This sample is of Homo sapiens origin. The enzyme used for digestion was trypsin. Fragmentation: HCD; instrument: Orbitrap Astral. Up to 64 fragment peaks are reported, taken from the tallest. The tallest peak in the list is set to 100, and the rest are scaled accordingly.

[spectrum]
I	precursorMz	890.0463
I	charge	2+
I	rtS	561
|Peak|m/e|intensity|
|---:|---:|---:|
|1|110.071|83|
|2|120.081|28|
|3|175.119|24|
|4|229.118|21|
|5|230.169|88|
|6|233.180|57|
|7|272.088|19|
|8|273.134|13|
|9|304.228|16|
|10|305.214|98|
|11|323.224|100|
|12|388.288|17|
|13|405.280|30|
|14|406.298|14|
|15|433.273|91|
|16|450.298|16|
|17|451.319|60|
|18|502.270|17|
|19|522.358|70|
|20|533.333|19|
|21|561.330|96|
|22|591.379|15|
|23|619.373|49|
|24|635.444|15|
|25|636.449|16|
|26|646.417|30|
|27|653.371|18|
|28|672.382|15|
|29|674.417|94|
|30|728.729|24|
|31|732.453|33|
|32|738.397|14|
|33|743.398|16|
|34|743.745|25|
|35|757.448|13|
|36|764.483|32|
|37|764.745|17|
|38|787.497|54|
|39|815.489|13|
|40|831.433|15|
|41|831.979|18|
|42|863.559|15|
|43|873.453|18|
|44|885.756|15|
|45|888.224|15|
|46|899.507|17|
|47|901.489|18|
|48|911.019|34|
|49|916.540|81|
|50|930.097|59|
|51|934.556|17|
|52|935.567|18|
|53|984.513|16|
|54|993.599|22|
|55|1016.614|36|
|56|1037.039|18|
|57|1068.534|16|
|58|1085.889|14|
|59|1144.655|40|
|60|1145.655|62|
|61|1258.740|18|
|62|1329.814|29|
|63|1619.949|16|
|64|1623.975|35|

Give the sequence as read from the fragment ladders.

The precursor appears at m/z 890.0463 with charge 2+; its neutral mass is 1778.078 Da.

Start at 19.018 (water plus a proton) and follow the y series from the C-terminus:
y1 451.319: +432.301 = K(+304.21)
y2 522.358: +71.039 = A
y3 635.444: +113.086 = L/I
y4 764.483: +129.039 = E
y5 863.559: +99.076 = V
Remainder from the last y ion to MH+: 915.53 = unidentified residues

b ladder from the N-terminus, baseline proton = 1.007:
b1 433.273: +432.266 = Q with the terminal +304.21
b2 561.330: +128.057 = Q
b3 674.417: +113.087 = L/I
b4 787.497: +113.080 = L/I
b5 916.540: +129.043 = E
b7 1144.655: +228.115 = a gap (could be D + L/I, or E + V, in either order)
From the last b ion to the whole peptide (MH+, less water): 616.42 = unidentified residues

The spectrum is assigned to (+304.21)-QQLIEVEIAK(+304.21), calculated mass 1778.080 Da. These steps cannot tell L from I.

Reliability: 0.99
Annotation: 305.214 intact tag | 405.280 a1+ | 433.273 b1+ | 451.319 y1+ | 522.358 y2+ | 533.333 a2+ | 561.330 b2+ | 635.444 y3+ | 646.417 a3+ | 674.417 b3+ | 764.483 y4+ | 787.497 b4+ | 863.559 y5+ | 899.507 b5-NH3+ | 916.540 b5+ | 1144.655 b7+